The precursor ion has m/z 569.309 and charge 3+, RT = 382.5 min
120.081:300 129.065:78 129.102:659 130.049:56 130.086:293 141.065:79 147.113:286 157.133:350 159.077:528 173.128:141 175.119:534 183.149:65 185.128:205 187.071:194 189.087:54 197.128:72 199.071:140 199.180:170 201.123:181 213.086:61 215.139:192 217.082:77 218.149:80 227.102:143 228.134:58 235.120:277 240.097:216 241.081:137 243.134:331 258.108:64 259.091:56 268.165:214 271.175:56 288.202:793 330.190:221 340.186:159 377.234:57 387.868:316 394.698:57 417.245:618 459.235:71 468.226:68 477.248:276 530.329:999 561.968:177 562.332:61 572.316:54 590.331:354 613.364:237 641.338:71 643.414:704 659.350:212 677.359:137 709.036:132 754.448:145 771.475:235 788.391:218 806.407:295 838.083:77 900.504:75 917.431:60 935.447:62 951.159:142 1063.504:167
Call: HPIEISEEQLLEIR
Confidence in the match: confident
PTMs: none
Elemental formula: C75H124N20O25
Calculated mass: 1704.9046 Da
From protein: Carbonic anhydrase (TRIADDRAFT_63940, B3RXW0)
Residues: 213-226
Precursor neutral mass: 1704.905 Da
Order not fixed by the main ion series: H1-P2, I3-E4
Labelled peaks:
120.081 300 none
129.065 78 none
129.102 659 none
130.049 56 none
130.086 293 none
141.065 79 none
147.113 286 none
157.133 350 none
159.077 528 none
173.128 141 int. IS-CO
175.119 534 y1
183.149 65 none
185.128 205 none
187.071 194 none
189.087 54 int. SE-CO
197.128 72 none
199.071 140 int. SE-H2O
199.180 170 none
201.123 181 int. IS
213.086 61 none
215.139 192 int. IE-CO
217.082 77 int. SE
218.149 80 none
227.102 143 none
228.134 58 none
235.120 277 b2
240.097 216 int. EQ-H2O
241.081 137 int. EE-H2O
243.134 331 int. IE
258.108 64 int. EQ
259.091 56 int. EE
268.165 214 none
271.175 56 y2-NH3
288.202 793 y2
330.190 221 b3-H2O
340.186 159 int. PIE
377.234 57 y6-H2O²⁺
387.868 316 none
394.698 57 b7-H2O²⁺
417.245 618 y3
459.235 71 b4-H2O
468.226 68 b8²⁺
477.248 276 b4
530.329 999 y4
561.968 177 none
562.332 61 a5
572.316 54 b5-H2O
590.331 354 b5
613.364 237 none
641.338 71 none
643.414 704 y5
659.350 212 b6-H2O
677.359 137 b6
709.036 132 none
754.448 145 y6-NH3
771.475 235 y6
788.391 218 b7-H2O
806.407 295 b7
838.083 77 none
900.504 75 y7
917.431 60 b8-H2O
935.447 62 b8
951.159 142 none
1063.504 167 b9

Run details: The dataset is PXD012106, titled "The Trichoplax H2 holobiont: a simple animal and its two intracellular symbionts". Derived from Trichoplax sp. H2. Experimental condition: material: whole animals. enzyme=trypsin. Mass spectrometer Q Exactive, fragmentation HCD.